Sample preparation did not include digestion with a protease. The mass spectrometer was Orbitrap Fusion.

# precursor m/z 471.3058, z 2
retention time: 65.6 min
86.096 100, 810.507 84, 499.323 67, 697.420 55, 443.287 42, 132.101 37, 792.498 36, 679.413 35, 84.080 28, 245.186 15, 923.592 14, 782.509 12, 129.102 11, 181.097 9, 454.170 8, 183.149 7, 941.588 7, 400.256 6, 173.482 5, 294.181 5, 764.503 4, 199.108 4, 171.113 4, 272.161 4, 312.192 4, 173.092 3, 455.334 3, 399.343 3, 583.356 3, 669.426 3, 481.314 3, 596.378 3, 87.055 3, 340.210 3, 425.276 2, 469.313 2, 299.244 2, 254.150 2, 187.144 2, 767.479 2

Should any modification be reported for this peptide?
Negative.

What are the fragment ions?
y1 +L (132.101); y2 +L (245.186); y4 +PT (443.287); b4 (400.256); b5 +V (499.323); b6 +P (596.378); b7 +T (697.420); b8 +L (810.507); y4-H2O (425.276); b3-NH3 (312.192); b5-H2O (481.314); b7-H2O (679.413); b7-H2O++ (340.210); b8-H2O (792.498); a7 (669.426); a8 (782.509); int. AV (171.113); int. TA (173.092); int. PT-H2O (181.097); int. PT (199.108); int. VTA-H2O (254.150); int. VTA (272.161); imm K-NH3 (84.080); imm L/I (86.096)

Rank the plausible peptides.
KVTAVPTLL
Assignment confidence: 99%

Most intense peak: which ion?
m/z 86.096 is imm L/I: the immonium ion of leucine or isoleucine.

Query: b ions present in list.
b4, b5, b6, b7 and b8.

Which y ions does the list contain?
y1, y2 and y4.